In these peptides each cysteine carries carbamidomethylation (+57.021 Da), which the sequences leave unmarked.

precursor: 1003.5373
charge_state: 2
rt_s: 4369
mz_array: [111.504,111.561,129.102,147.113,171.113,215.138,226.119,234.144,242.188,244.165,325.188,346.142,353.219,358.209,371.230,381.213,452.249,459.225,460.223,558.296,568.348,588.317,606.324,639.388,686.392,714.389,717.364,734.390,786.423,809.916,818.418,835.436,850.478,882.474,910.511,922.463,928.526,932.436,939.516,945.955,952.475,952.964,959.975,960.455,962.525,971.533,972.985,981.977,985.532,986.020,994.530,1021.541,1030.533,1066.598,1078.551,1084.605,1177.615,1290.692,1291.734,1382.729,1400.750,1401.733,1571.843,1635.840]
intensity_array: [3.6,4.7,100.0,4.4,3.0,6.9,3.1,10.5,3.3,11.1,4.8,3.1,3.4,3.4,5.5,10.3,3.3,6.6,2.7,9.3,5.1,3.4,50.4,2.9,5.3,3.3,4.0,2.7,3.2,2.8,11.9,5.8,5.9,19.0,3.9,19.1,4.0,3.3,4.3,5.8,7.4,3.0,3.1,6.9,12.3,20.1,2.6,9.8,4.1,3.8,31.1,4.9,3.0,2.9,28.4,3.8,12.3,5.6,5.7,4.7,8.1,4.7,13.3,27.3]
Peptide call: ELKPTM[Oxidation]LVGVSTQPGAFSK
Posterior probability: 0.99
Modified residues: oxidation on M6
Formula: C89H148N22O28S
Error: +2.3 ppm
Share of listed intensity explained: 79%
Order taken from the database: E1-L2, P4-M6, P14-G15
Identified fragments: y1-H2O at 129.102 | y1 at 147.113 | a2 at 215.138 | int. QP at 226.119 | y2 at 234.144 | int. LK at 242.188 | int. PTM[Oxidation] at 346.142 | b3-H2O at 353.219 | b3 at 371.230 | y3 at 381.213 | y4 at 452.249 | int. PTM[Oxidation]L at 459.225 | int. PGAFS at 460.223 | int. PTM[Oxidation]LV at 558.296 | y6-H2O at 588.317 | y6 at 606.324 | y7-NH3 at 717.364 | y7 at 734.390 | y16-CH4SO²⁺ at 786.423 | y16-NH3²⁺ at 809.916 | y16²⁺ at 818.418 | y8 at 835.436 | y17-CH4SO²⁺ at 850.478 | y17²⁺ at 882.474 | b8-H2O at 910.511 | y9 at 922.463 | b8 at 928.526 | prec-CH4SO²⁺ at 971.533 | b9 at 985.532 | prec-H2O²⁺ at 994.530 | y10 at 1021.541 | b10-H2O at 1066.598 | y11 at 1078.551 | b10 at 1084.605 | y12 at 1177.615 | y13 at 1290.692 | b13-H2O at 1382.729 | b13 at 1400.750 | y16-CH4SO at 1571.843 | y16 at 1635.840

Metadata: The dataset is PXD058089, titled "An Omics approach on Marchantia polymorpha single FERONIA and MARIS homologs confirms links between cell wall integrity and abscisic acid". The sample was taken from Marchantia polymorpha. Sample conditions: run type: fraction series; material: thallus with rhizoids; pooled conditions: Tak-1, Tak-2, Mpfer-1, Mpmri-1; extract: strong cation exchange fractionation; fraction: SCX fraction 7. Digestion of the proteins employed trypsin. Precursors were fragmented using HCD; instrument: Q Exactive Plus.